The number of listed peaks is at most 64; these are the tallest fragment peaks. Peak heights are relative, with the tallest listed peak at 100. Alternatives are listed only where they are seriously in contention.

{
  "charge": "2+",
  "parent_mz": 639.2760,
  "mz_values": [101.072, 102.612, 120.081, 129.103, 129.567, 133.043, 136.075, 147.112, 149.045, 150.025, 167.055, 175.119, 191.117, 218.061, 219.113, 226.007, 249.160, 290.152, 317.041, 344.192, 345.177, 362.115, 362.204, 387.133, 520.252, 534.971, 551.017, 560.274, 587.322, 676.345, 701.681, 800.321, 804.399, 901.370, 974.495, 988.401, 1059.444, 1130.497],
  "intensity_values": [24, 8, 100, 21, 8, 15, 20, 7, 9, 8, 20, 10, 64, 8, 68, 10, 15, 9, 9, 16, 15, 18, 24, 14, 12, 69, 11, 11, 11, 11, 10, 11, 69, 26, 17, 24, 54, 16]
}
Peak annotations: y(1) +K (147.112) | y(6) (800.321) | y(7) +T (901.370) | y(8) +S (988.401) | y(9) +A (1059.444) | y(10) +A (1130.497) | b(2) +FA (219.113) | b(3) +A (290.152) | y(1)-H2O (129.103) | y(3)-H2O (345.177) | a(2) (191.117) | Imm-F (120.081) | Imm-C(cam) (133.043) | Imm-Y (136.075)
Assignment: FAASTC[Carbamidomethyl]YNSEK [confident]
PTMs: carbamidomethylation on C6
Chemical formula: C54H80N14O20S
Cleavages seen: 6 of 10
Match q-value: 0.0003
Order taken from the database: C6-E10

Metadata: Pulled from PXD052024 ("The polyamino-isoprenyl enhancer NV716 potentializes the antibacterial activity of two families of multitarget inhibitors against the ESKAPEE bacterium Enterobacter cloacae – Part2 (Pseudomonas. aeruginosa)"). The biological source of the sample is Pseudomonas aeruginosa BWHPSA046. Conditions of this sample: strain: PAO1; material: total cell lysate; extract: streptavidin enrichment of desthiobiotin-clicked proteins. The peptides result from digestion with trypsin. MS/MS acquired on Q Exactive Plus. Multiply charged fragments may be listed at their singly charged m/z, since the data were charge-deconvoluted.